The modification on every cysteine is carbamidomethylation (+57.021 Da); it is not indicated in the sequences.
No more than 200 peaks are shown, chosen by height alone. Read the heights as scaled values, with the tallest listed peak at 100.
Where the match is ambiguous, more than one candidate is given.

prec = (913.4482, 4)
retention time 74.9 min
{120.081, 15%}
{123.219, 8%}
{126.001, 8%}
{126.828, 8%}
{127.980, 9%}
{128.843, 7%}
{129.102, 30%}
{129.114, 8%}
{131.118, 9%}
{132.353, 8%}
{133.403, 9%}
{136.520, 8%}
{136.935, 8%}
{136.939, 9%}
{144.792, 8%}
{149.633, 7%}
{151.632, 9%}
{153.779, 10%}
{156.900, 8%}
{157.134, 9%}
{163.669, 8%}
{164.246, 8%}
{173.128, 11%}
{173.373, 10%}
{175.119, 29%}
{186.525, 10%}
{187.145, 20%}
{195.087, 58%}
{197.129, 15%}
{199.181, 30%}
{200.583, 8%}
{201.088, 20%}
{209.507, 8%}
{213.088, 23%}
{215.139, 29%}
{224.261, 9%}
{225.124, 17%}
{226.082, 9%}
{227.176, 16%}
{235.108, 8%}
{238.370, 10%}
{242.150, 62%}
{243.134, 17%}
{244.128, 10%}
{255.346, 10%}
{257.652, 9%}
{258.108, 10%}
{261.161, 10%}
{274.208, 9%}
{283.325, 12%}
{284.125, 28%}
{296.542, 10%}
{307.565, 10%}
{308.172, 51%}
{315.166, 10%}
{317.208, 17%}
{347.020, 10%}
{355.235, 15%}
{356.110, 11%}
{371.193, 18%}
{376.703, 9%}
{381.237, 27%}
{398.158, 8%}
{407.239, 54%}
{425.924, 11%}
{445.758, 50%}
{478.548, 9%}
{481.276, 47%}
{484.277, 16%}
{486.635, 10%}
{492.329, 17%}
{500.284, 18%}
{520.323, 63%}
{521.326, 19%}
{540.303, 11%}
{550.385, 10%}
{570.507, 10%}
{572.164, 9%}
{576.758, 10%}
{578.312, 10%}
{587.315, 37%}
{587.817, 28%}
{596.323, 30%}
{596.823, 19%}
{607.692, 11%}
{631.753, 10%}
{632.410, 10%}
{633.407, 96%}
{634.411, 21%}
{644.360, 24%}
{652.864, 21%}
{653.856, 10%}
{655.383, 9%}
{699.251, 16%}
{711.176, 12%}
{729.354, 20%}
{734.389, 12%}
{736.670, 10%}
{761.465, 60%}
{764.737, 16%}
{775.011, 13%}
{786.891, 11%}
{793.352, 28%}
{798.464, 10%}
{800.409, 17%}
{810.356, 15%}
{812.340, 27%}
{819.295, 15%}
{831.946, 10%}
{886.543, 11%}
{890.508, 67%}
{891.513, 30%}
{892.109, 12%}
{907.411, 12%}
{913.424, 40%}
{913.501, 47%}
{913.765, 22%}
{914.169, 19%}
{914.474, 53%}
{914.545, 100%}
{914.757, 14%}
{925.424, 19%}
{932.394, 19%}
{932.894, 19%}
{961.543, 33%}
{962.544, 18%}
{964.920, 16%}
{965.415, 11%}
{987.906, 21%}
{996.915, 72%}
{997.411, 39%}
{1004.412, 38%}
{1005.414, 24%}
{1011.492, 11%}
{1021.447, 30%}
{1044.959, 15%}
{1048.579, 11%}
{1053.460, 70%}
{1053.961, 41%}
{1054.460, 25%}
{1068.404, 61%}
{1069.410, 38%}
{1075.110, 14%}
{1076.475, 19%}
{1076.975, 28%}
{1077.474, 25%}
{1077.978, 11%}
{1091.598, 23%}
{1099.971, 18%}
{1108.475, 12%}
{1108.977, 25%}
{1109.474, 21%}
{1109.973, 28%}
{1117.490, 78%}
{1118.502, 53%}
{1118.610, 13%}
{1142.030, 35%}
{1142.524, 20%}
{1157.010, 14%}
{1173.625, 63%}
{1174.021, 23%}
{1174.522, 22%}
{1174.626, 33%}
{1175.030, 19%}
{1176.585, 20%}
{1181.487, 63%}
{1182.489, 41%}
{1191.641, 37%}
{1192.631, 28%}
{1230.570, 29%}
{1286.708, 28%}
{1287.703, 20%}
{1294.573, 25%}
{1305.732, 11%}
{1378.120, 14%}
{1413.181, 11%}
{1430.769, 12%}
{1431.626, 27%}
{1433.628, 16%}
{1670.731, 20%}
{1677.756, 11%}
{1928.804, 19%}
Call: GHIVLLQEAETLIQIEEDSTHIICDNDEM(ox)LR [0.99]
Modified residues: oxidation on M29
Formula: C154H252N42O56S2
Calculated mass: 3649.7604 Da
Mass error: +0.9 ppm
Bonds covered: 21 of 30
Species: Homo sapiens
Stretches of unproven order: G1-H2, E10-T11, E17-D18, S19-T20, C24-D25, N26-L30
Fragment annotation:
- 129.114: R immonium
- 175.119: y1
- 187.145: internal TL-CO
- 195.087: b2
- 197.129: internal TL-H2O
- 199.181: internal LL-CO
- 201.088: internal EA
- 215.139: internal TL
- 225.124: internal IE-H2O
- 227.176: internal LL
- 242.150: internal LQ
- 243.134: internal IE
- 258.108: internal QE
- 308.172: b3
- 317.208: b6++
- 355.235: internal LLQ
- 371.193: internal LQE
- 381.237: b7++
- 407.239: b4
- 445.758: b8++
- 481.276: b9++
- 484.277: internal LLQE
- 492.329: a5
- 500.284: y4-CH4SO
- 520.323: b5
- 521.326: b5 iso1
- 587.315: b11-H2O++
- 587.817: b11-H2O++ iso1
- 596.323: b11++
- 596.823: b11++ iso1
- 633.407: b6
- 634.411: b6 iso1
- 652.864: b12++
- 729.354: y6-CH4SO
- 761.465: b7
- 793.352: y6
- 810.356: y13++
- 890.508: b8
- 891.513: b8 iso1
- 932.394: y15++
- 932.894: y15++ iso1
- 961.543: b9
- 962.544: b9 iso1
- 964.920: y16-CH4SO++
- 965.415: y16-CH4SO++ iso1
- 987.906: y16-H2O++
- 996.915: y16++
- 997.411: y16++ iso1
- 1004.412: y8-CH4SO
- 1005.414: y8-CH4SO iso1
- 1053.460: y17++
- 1053.961: y17++ iso1
- 1054.460: y17++ iso2
- 1068.404: y8
- 1069.410: y8 iso1
- 1108.475: y18-H2O++
- 1108.977: y18-NH3++
- 1109.474: y18-NH3++ iso1
- 1109.973: y18-NH3++ iso2
- 1117.490: y18++
- 1142.030: y19-CH4SO++
- 1142.524: y19-CH4SO++ iso1
- 1173.625: b11-H2O
- 1174.021: y19++
- 1174.522: y19++ iso1
- 1174.626: b11-H2O iso1
- 1175.030: y19++ iso2
- 1181.487: y9
- 1182.489: y9 iso1
- 1191.641: b11
- 1230.570: y20++
- 1286.708: b12-H2O
- 1287.703: b12-H2O iso1
- 1294.573: y10
- 1431.626: y11
- 1670.731: y14-CH4SO

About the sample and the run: Source species: Homo sapiens. Conditions of this sample: clinical group: histologically normal; time: fetal; material: testis; extract: basic reversed-phase peptide fractionation; method: basic reversed-phase fractionation, LTQ Orbitrap Elite; fraction: 05. Digested with trypsin. Peptides were fragmented with HCD.